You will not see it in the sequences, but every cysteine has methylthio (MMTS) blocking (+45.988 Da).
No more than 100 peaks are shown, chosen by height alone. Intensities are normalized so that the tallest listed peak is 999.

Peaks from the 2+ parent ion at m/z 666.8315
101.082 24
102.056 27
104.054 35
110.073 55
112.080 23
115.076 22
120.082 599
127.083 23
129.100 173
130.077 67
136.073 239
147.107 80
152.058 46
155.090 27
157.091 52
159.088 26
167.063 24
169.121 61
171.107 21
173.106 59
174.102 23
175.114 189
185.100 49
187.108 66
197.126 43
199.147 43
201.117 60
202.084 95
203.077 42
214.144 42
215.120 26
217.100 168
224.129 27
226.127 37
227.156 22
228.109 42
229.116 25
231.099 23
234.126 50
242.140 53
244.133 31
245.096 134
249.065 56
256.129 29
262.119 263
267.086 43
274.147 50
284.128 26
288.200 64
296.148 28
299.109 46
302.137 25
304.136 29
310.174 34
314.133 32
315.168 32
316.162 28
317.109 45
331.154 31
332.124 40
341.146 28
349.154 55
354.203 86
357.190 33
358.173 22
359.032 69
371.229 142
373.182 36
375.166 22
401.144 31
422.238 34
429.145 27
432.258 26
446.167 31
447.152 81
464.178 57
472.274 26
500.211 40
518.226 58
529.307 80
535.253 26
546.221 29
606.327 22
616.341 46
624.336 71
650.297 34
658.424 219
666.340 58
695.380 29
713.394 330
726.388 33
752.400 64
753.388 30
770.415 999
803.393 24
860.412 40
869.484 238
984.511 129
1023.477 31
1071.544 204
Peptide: FNSDVGPSGTPVR
Posterior probability: 0.99
Modifications: none
Elemental formula: C57H89N17O20
Monoisotopic mass: 1331.6470 Da
Precursor error: +1.1 ppm
Explained intensity: 49%
Backbone bonds with an ion: 7 of 12
Order not fixed by the main ion series: F1-N2, G9-R13
Fragment annotation: 529.31 [y5]; 616.34 [y6]; 713.39 [y7]; 770.42 [y8]; 869.48 [y9]; 984.51 [y10]; 1071.54 [y11]; 262.12 [b2]; 349.15 [b3]; 464.18 [b4]; 695.38 [y7-H2O]; 752.40 [y8-H2O]; 753.39 [y8-NH3]; 245.10 [b2-NH3]; 332.12 [b3-NH3]; 446.17 [b4-H2O]; 447.15 [b4-NH3]; 546.22 [b5-NH3]; 234.13 [a2]; 202.08 [int. NS]; 256.13 [int. GTP]; 302.14 [int. SDV]; 317.11 [int. NSD]; 120.08 [immonium F]

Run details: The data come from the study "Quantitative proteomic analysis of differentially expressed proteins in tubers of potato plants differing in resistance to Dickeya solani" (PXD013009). Source organism: Solanum tuberosum. Sample conditions: material: tuber tissue. Enzyme used for proteolysis: trypsin. The instrument in this experiment was Q Exactive.